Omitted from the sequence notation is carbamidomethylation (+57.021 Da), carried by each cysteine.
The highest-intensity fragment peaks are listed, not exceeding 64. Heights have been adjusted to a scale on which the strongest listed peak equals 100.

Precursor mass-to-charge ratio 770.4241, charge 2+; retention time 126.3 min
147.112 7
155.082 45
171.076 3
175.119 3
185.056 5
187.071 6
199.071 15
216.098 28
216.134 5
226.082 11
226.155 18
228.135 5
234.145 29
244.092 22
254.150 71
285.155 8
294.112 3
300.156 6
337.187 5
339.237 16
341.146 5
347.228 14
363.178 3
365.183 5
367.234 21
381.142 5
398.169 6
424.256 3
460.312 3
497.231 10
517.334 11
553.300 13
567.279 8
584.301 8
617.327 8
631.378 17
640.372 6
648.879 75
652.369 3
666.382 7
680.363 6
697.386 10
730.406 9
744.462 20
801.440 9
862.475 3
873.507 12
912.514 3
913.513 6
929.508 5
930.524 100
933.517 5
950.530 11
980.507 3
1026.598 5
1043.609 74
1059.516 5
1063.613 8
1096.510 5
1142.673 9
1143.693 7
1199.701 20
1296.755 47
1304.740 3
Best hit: NEPGVLGEINGLISK
How sure: 99%
Mods: none
Molecular formula: C67H114N18O23
Theoretical neutral mass: 1538.8304 Da
Interpreted peaks: 930.52 [y9], 648.88 [y13++], 1043.61 [y10], 254.15 [internal-PGV], 1296.76 [y13], 155.08 [internal-PG], 234.15 [y2], 216.10 [a2], 244.09 [b2], 367.23 [internal-PGVL], 1199.70 [y12], 744.46 [y7], 631.38 [y6], 347.23 [y3], 553.30 [internal-PGVLGE], 873.51 [y8], 226.08 [b2-H2O], 517.33 [y5], 497.23 [b5], 1142.67 [y11], 285.16 [internal-ING], 147.11 [y1], 398.17 [b4], 187.07 [internal-GE], 300.16 [internal-LGE], 640.37 [y13-NH3++], 216.13 [y2-H2O], 228.14 [internal-IN], 381.14 [b4-NH3], 341.15 [b3], 460.31 [y4], 424.26 [internal-PGVLG], 912.51 [y9-H2O]

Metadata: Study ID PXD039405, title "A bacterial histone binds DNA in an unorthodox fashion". Recorded for this sample: organism: Bdellovibrio bacteriovorus; material: cells; extract: whole cell extract; method: Q Exactive, HCD, 120 min gradient. Proteins were digested with trypsin. The data were collected using HCD fragmentation.